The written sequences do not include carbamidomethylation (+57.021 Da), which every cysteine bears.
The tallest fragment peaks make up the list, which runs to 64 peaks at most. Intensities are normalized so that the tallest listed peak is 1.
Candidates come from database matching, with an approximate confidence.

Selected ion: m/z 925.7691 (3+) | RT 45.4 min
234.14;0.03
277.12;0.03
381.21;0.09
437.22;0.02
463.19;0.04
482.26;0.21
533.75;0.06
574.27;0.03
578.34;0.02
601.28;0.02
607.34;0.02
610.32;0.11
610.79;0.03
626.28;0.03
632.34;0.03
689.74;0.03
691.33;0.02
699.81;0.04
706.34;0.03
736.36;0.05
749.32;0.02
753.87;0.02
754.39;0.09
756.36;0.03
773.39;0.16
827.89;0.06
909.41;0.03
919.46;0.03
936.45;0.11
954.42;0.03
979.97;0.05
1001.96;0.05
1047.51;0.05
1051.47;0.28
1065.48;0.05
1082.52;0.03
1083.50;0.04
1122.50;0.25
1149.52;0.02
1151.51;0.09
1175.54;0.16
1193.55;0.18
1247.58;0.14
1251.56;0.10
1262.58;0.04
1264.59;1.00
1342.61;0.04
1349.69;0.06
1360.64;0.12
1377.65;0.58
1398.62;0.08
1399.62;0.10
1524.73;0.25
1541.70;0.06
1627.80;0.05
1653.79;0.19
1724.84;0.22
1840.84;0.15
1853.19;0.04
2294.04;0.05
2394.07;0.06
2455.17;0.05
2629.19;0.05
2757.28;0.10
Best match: ANIGHIENDTQALFEADYYQTFSK, 0.99
Chemical formula: C124H179N31O42
Theoretical neutral mass: 2774.2824 Da
Explained intensity: 77%
From protein: YaiO beta-barrel domain-containing protein (Fjoh_3923, A5FCY8)
Location: 214-237
Neutral mass: 2774.285 Da
Order taken from the database: A1-T10
Interpreted peaks:
234.14;0.03 y2
277.12;0.03 int. FE
381.21;0.09 y3
437.22;0.02 none
463.19;0.04 none
482.26;0.21 y4
533.75;0.06 none
574.27;0.03 none
578.34;0.02 none
601.28;0.02 none
607.34;0.02 none
610.32;0.11 y5
610.79;0.03 none
626.28;0.03 y10 2+
632.34;0.03 none
689.74;0.03 none
691.33;0.02 none
699.81;0.04 y11 2+
706.34;0.03 none
736.36;0.05 none
749.32;0.02 none
753.87;0.02 b14-H2O 2+
754.39;0.09 none
756.36;0.03 y12 2+
773.39;0.16 y6
827.89;0.06 none
909.41;0.03 none
919.46;0.03 none
936.45;0.11 y7
954.42;0.03 none
979.97;0.05 none
1001.96;0.05 b18 2+
1047.51;0.05 none
1051.47;0.28 y8
1065.48;0.05 b10
1082.52;0.03 none
1083.50;0.04 b19 2+
1122.50;0.25 y9
1149.52;0.02 none
1151.51;0.09 none
1175.54;0.16 b11-H2O
1193.55;0.18 b11
1247.58;0.14 b12-NH3
1251.56;0.10 y10
1262.58;0.04 b22-H2O 2+
1264.59;1.00 b12
1342.61;0.04 none
1349.69;0.06 a13
1360.64;0.12 b13-NH3
1377.65;0.58 b13
1398.62;0.08 y11
1399.62;0.10 y11 iso1
1524.73;0.25 b14
1541.70;0.06 none
1627.80;0.05 none
1653.79;0.19 b15
1724.84;0.22 b16
1840.84;0.15 none
1853.19;0.04 none
2294.04;0.05 b20
2394.07;0.06 none
2455.17;0.05 none
2629.19;0.05 b23
2757.28;0.10 none

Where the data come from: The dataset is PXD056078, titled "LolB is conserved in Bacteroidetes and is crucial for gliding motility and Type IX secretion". Organism: Flavobacterium johnsoniae. The digest was prepared with trypsin. For these measurements the instrument was timsTOF Pro.